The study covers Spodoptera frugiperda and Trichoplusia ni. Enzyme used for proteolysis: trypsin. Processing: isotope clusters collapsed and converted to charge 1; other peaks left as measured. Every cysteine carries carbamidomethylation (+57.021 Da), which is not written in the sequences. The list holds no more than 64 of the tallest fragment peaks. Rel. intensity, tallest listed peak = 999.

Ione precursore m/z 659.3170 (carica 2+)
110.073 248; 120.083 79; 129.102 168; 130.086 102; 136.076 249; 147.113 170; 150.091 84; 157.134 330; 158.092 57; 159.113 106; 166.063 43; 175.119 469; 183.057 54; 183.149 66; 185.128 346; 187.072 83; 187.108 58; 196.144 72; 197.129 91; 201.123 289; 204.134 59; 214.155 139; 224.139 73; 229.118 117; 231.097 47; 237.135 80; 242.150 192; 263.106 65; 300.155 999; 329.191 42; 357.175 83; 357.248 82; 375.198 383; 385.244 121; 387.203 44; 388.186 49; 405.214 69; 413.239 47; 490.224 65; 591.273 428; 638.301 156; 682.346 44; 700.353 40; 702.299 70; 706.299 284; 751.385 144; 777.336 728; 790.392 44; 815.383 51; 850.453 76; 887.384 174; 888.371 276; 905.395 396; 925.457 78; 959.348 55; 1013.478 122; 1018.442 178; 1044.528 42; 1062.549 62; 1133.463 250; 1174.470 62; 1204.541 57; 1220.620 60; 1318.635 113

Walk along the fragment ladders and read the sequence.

The precursor ion (m/z 659.3170, charge 2+) has a neutral mass of 1316.619 Da.

y ions read from the C-terminal end; the starting point is water plus a proton (19.018):
y1 175.119: +156.101 = R
y3 375.198: +200.079 = a gap that could be A + E
y4 490.224: +115.026 = D
y5 591.273: +101.049 = T
y6 706.299: +115.026 = D
y7 777.336: +71.037 = A
y8 905.395: +128.059 = Q
y? 1204.541: +299.146 = a gap that could be L/I + W
The whole peptide (MH+) lies 113.09 above the last y ion, matching L/I

b series, read from the N-terminus, beginning at a proton (1.007):
b2 185.128: +184.121 = a gap that could be A + L/I
b3 300.155: +115.027 = D
b4 413.239: +113.084 = L/I

Joining the ladders at b 185.128 and y 1204.541: 71.03 = A

What the steps support is LADLQADTD{200.079}R; they leave the rest open. Read L as L or I.

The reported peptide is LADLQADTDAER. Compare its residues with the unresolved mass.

The gap of 200.079 is AE, calculated 200.080.
Whole peptide: calculated 1316.621 Da, measured 1316.619.

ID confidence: firm, 99%
Peak labels: 175.119: y1; 375.198: y3; 490.224: y4; 591.273: y5; 706.299: y6; 777.336: y7; 905.395: y8; 1204.541: y11; 185.128: b2; 300.155: b3; 413.239: b4; 158.092: y1-17; 887.384: y8-18; 888.371: y8-17; 157.134: a2; 385.244: a4; 187.072: internal AD; 201.123: internal DL-28; 214.155: internal LQ-28; 229.118: internal DL; 242.150: internal LQ; 357.175: internal DLQ